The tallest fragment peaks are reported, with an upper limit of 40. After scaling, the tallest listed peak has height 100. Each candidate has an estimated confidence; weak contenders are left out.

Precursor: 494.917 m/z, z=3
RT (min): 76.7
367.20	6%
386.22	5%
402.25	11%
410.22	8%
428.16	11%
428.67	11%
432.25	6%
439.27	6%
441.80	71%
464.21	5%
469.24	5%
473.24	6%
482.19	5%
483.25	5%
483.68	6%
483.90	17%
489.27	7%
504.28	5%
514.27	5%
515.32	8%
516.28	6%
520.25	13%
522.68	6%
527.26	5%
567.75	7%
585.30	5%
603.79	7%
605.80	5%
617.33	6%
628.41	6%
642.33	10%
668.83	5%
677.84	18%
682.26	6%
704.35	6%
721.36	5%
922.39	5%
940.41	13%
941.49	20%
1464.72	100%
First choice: QAGGLDFQLLGIGR with a calcium ion in place of two protons (+37.947 Da); the site is not settled
Conf.: low, 40%
Next best: another sequence or form - low, 60%
Assignments:
367.20	6% unassigned
386.22	5% unassigned
402.25	11% y4
410.22	8% unassigned
428.16	11% unassigned
428.67	11% unassigned
432.25	6% unassigned
439.27	6% unassigned
441.80	71% unassigned
464.21	5% unassigned
469.24	5% unassigned
473.24	6% unassigned
482.19	5% unassigned
483.25	5% unassigned
483.68	6% unassigned
483.90	17% unassigned
489.27	7% unassigned
504.28	5% unassigned
514.27	5% unassigned
515.32	8% y5
516.28	6% unassigned
520.25	13% y9-NH3²⁺
522.68	6% unassigned
527.26	5% unassigned
567.75	7% unassigned
585.30	5% y10²⁺
603.79	7% unassigned
605.80	5% unassigned
617.33	6% unassigned
628.41	6% y6
642.33	10% y12²⁺
668.83	5% y13-H2O²⁺
677.84	18% y13²⁺
682.26	6% unassigned
704.35	6% unassigned
721.36	5% unassigned
922.39	5% unassigned
940.41	13% unassigned
941.49	20% unassigned
1464.72	100% unassigned

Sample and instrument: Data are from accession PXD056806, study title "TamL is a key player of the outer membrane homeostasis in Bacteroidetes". This one is from Flavobacterium johnsoniae. Sample conditions: medium: CYE medium. Cleavage enzyme: trypsin. The measurements were made on timsTOF Pro.